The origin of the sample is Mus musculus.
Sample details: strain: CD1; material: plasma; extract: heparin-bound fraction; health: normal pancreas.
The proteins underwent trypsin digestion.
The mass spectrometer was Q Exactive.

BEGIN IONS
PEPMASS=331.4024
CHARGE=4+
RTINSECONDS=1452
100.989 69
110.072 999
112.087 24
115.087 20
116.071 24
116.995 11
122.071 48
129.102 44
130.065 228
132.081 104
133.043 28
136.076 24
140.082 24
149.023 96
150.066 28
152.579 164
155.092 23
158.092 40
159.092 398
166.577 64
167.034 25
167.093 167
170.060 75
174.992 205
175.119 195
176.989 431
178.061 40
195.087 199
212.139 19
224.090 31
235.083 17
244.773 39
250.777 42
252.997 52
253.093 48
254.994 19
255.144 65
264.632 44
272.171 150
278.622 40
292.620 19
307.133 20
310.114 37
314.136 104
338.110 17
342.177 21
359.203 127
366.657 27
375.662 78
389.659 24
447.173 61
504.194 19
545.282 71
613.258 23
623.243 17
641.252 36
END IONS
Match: HGHDHGHWSPR (99%)
PTMs: none | Molecular formula: C57H75N23O15 | Theoretical neutral mass: 1321.5813 Da | Bonds covered: 9 of 10 | From protein: Kininogen-1 (Kng1, O08677) | Position in protein: 444-454 | Taxon: Mus musculus | Observed mass: 1321.580 Da | Order not shown by the fragments: H1-G2
Assigned peaks: y(1) 175.119 | y(2) 272.171 | y(3) 359.203 | y(4) 545.282 | b(2) 195.087 | b(3)^2+ 166.577 | b(4) 447.173 | b(4)^2+ 224.090 | b(5)^2+ 292.620 | b(6) 641.252 | b(7)^2+ 389.659 | y(1)-NH3 158.092 | y(2)-NH3 255.144 | y(3)-NH3 342.177 | y(4)-NH3^2+ 264.632 | b(3)-H2O 314.136 | b(6)-H2O 623.243 | a(2) 167.093 | a(6) 613.258 | int. HD 253.093 | int. GHD 310.114 | immonium H 110.072 | immonium R-NH3 112.087 | immonium W 159.092